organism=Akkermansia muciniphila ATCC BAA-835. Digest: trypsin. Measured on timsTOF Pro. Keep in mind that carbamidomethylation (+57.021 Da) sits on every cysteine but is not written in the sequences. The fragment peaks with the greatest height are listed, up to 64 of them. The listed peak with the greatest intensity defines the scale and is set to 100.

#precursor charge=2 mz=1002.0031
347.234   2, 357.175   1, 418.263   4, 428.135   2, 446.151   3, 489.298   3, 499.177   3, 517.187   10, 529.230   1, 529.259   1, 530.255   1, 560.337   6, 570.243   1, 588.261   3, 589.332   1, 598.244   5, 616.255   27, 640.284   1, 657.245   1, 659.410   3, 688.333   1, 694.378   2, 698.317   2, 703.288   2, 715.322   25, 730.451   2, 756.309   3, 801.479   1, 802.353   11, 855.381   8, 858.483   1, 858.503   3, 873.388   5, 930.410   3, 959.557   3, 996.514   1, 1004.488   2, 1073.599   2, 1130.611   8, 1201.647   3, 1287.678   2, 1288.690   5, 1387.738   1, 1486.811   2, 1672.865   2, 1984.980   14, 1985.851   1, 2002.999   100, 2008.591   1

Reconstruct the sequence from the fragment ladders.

Precursor m/z = 1002.0031, charge = 2+, neutral mass = 2001.992 Da.

y ladder (C-terminus first), start = water + proton (19.018):
y ion 347.234: +328.216 = an unresolved gap
y ion 418.263: +71.029 = A
y ion 489.298: +71.035 = A
y ion 560.337: +71.039 = A
y ion 659.410: +99.073 = V
y ion 730.451: +71.041 = A
y ion 801.479: +71.028 = A
y ion 858.503: +57.024 = G
y ion 959.557: +101.054 = T
y ion 1073.599: +114.042 = N
y ion 1130.611: +57.012 = G
y ion 1201.647: +71.036 = A
y ion 1288.690: +87.043 = S
y ion 1486.811: +198.121 = tentatively V + V
y ion 1672.865: +186.054 = a gap that may be A + D, or E + G (this step gives no order)
Subtracting the last y ion from MH+: 330.13 = an unresolved gap

From a start of one proton (1.007), the b ions read from the N-terminal end:
b ion 446.151: +445.144 = an unresolved gap
b ion 517.187: +71.036 = A
b ion 616.255: +99.068 = V
b ion 715.322: +99.067 = V
b ion 802.353: +87.031 = S
b ion 873.388: +71.035 = A
b ion 930.410: +57.022 = G

Joining the ladders at b 446.151 and y 1672.865: 115.01 = D

Result: <gap 330.13>DAVVSAGNTGAAVAAA<gap 328.216>, incomplete where a mass is shown.

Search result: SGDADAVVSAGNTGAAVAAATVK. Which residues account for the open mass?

SGDA accounts for the 330.13 gap (calc. 330.118).
TVK accounts for the 328.216 gap (calc. 328.211).
Calculated mass 2001.997 Da; observed 2001.992 Da.

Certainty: confident, 99%
Matched peaks: y3 347.234; int. ADAV 357.175; y4 418.263; b5-18 428.135; b5 446.151; y5 489.298; b6-18 499.177; b6 517.187; y6 560.337; a7 588.261; b7-18 598.244; b7 616.255; y7 659.410; y16(2+) 694.378; b8 715.322; y8 730.451; y9 801.479; b9 802.353; b10-18 855.381; y10 858.503; b10 873.388; b11 930.410; y11 959.557; y12 1073.599; y13 1130.611; y14 1201.647; y15 1288.690; y16 1387.738; y17 1486.811; y19 1672.865; precursor 2002.999